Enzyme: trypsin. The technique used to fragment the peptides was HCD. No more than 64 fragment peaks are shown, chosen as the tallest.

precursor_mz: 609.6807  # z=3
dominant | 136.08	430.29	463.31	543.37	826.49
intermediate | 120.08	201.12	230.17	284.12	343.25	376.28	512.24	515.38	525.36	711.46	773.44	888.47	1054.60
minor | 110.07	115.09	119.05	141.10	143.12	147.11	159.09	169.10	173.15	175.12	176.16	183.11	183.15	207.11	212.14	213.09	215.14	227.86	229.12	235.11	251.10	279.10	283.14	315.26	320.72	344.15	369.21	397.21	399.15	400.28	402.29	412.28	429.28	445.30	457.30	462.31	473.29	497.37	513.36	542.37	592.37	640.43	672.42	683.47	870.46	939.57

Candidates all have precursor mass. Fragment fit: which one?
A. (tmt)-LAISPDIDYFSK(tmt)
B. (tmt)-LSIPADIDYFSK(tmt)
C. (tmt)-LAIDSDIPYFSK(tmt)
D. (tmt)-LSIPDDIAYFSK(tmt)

Answer: B
Series b and y, matched ions: 9 for A, 12 for B, 5 for C and 9 for D.

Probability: 0.99
What each peak is:
m/z 120.08: imm(F)
m/z 136.08: imm(Y)
m/z 141.10: PA-CO internal
m/z 169.10: PA internal
m/z 183.11: SI-H2O internal
m/z 201.12: SI internal
m/z 207.11: FS-CO internal
m/z 229.12: DI internal
m/z 230.17: intact tag
m/z 235.11: FS internal
m/z 251.10: DY-CO internal
m/z 279.10: DY internal
m/z 284.12: PAD internal
m/z 315.26: a1
m/z 343.25: b1
m/z 344.15: DID internal
m/z 369.21: SIPA internal
m/z 376.28: y1
m/z 397.21: IPAD internal
m/z 402.29: a2
m/z 412.28: b2-H2O
m/z 430.29: b2
m/z 445.30: y2-H2O
m/z 463.31: y2
m/z 512.24: PADID internal
m/z 515.38: a3
m/z 525.36: b3-H2O
m/z 543.37: b3
m/z 592.37: y3-H2O
m/z 640.43: b4
m/z 683.47: a5
m/z 711.46: b5
m/z 773.44: y4
m/z 826.49: b6
m/z 870.46: y5-H2O
m/z 888.47: y5
m/z 939.57: b7
m/z 1054.60: b8